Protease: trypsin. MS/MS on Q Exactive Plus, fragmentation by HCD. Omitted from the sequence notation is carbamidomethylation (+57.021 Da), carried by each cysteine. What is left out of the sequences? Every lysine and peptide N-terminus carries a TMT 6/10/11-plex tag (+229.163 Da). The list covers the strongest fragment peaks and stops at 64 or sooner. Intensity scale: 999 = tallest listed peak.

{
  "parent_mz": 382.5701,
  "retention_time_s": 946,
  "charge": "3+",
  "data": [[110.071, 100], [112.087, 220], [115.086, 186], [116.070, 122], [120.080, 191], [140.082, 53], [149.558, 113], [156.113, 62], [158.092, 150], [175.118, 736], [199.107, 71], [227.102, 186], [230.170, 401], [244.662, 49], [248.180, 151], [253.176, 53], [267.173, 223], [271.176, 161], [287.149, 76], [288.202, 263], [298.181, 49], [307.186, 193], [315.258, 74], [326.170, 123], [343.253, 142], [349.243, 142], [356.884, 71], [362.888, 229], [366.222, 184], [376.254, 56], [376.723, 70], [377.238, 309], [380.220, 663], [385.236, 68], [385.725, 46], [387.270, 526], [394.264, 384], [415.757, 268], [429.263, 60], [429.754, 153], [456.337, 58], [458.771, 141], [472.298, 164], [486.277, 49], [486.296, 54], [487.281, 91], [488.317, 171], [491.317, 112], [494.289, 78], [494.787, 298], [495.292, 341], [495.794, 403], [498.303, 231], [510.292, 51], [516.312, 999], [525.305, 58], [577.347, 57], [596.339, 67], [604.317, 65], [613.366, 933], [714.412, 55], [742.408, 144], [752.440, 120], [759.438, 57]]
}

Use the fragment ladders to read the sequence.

The uncharged mass of the precursor at m/z 382.5701 (3+) is 1144.688 Da.

The y ions, taken from the C-terminus, build up from water plus a proton (19.018):
y1 175.118: +156.100 = R
y2 288.202: +113.084 = L/I
y3 387.270: +99.068 = V
y4 516.312: +129.042 = E
y5 613.366: +97.054 = P
Between the last y ion and the whole peptide (MH+): 532.33 = a gap that may be F + R, after taking off the terminal +229.16 (this step gives no order)

b ladder, starting at 1.007 for a proton, read from the N-terminus:
b1 377.238: +376.231 = F with the terminal +229.16
b? 759.438: +382.200 = residues left unassigned
From the end of the b ladder to the whole peptide (MH+, less water): 368.25 = residues left unassigned

From b 377.238, y 613.366 and the neutral mass: 156.10 = R

The peptide that matches is FRPEVLR, with a calculated mass of 1144.692 Da. The ladders do not distinguish L from I.

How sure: very high
Peak annotations: 112.087 -> imm R-NH3, 120.080 -> imm F, 158.092 -> y1-NH3, 175.118 -> y1, 199.107 -> internal PE-CO, 227.102 -> internal PE, 230.170 -> tag ion, 267.173 -> b2++, 271.176 -> y2-NH3, 288.202 -> y2, 298.181 -> y5-H2O++, 307.186 -> y5++, 326.170 -> internal PEV, 349.243 -> a1, 376.723 -> y6-NH3++, 377.238 -> b1, 380.220 -> b4++, 385.236 -> y6++, 387.270 -> y3, 429.754 -> b5++, 486.296 -> b6++, 498.303 -> y4-H2O, 516.312 -> y4, 596.339 -> y5-NH3, 613.366 -> y5, 742.408 -> b4-NH3, 752.440 -> y6-NH3, 759.438 -> b4